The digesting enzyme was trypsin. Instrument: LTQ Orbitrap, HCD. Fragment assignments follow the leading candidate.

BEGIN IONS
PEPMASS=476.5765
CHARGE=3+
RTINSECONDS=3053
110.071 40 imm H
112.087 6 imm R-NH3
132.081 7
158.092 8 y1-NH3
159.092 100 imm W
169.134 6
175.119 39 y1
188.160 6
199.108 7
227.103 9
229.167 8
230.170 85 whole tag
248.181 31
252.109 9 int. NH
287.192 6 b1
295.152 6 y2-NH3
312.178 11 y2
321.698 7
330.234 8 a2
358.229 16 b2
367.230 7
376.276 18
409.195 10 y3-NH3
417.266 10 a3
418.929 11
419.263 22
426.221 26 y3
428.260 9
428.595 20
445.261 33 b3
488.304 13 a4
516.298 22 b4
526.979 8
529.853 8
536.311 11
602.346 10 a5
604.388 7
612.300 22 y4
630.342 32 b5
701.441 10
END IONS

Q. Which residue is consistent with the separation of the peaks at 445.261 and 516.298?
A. The spacing of 71.037 matches alanine (A), whose residue mass is 71.037.

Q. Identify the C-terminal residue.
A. Arginine, symbol R.

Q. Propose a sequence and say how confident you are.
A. [+229.1629]-GASANWWNHR
Match probability: 0.99
Competing matches: nothing close

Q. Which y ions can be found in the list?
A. y1, y2, y3 and y4.

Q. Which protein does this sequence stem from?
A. Acyl-CoA 6-desaturase (FADS2, O95864), residues 207 to 216.

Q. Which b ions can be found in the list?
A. b1, b2, b3, b4 and b5.